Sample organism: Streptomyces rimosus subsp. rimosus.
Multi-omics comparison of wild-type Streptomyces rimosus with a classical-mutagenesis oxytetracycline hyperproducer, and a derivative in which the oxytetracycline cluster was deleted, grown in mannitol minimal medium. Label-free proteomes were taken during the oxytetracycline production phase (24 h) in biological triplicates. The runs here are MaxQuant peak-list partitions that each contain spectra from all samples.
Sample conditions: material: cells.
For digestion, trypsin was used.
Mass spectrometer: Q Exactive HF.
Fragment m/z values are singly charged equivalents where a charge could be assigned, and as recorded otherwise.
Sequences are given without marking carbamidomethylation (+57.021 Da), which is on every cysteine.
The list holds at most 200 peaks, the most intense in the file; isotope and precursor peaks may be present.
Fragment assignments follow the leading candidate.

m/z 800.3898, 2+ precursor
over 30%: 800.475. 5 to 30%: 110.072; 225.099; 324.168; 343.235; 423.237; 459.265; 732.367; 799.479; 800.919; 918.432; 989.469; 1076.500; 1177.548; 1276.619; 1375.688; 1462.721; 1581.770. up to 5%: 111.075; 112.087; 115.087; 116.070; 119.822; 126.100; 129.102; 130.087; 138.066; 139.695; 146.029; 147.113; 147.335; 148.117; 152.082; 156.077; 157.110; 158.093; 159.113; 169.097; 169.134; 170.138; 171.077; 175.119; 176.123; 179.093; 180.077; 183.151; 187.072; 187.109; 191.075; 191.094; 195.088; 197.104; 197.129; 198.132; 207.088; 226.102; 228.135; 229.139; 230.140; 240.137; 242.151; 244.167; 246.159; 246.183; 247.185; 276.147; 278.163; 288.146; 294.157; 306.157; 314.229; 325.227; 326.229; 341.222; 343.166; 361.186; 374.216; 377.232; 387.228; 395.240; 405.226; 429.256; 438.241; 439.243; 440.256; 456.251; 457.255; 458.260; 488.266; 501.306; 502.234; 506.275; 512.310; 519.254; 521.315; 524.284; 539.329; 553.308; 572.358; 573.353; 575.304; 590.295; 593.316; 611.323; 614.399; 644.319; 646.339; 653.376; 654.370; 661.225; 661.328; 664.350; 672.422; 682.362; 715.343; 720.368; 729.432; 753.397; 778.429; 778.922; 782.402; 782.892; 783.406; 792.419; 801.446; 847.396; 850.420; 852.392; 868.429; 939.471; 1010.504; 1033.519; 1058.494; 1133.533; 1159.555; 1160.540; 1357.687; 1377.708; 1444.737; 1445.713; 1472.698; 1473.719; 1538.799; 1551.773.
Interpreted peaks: 175.119 (y1), 361.186 (y3), 519.254 (y5), 590.295 (y6), 661.328 (y7), 732.367 (y8), 847.396 (y9), 918.432 (y10), 989.469 (y11), 1076.500 (y12), 1177.548 (y13), 1276.619 (y14), 1375.688 (y15), 1462.721 (y16), 225.099 (b2), 324.168 (b3), 423.237 (b4), 524.284 (b5), 611.323 (b6), 682.362 (b7), 753.397 (b8), 868.429 (b9), 1010.504 (b11), 157.110 (y1-H2O), 158.093 (y1-NH3), 502.234 (y5-NH3), 715.343 (y8-NH3), 1058.494 (y12-H2O), 1357.687 (y15-H2O), 207.088 (b2-H2O), 306.157 (b3-H2O), 405.226 (b4-H2O), 506.275 (b5-H2O), 664.350 (b7-H2O), 197.104 (a2), 395.240 (a4), 159.113 (internal SV-CO), 169.097 (internal SV-H2O), 187.072 (internal AD), 187.109 (internal SV), 387.228 (internal SVVT), 110.072 (Imm-H), 112.087 (Imm-R-NH3), 111.075 (Imm-H isotope), 176.123 (y1 isotope), 226.102 (b2 isotope)
Ranked matches:
#1 HSVVTSAADAAAGTGER (almost certain, 99%)
Mods: none; Chemical formula: C64H106N22O26; Matched intensity: 44%; Bonds covered: 14 of 16; Protein: DIP1984 family protein (SRIMR7_39495, A0ABY3ZD64); Position in protein: 90-106; Species: Streptomyces rimosus; Neutral mass: 1598.765 Da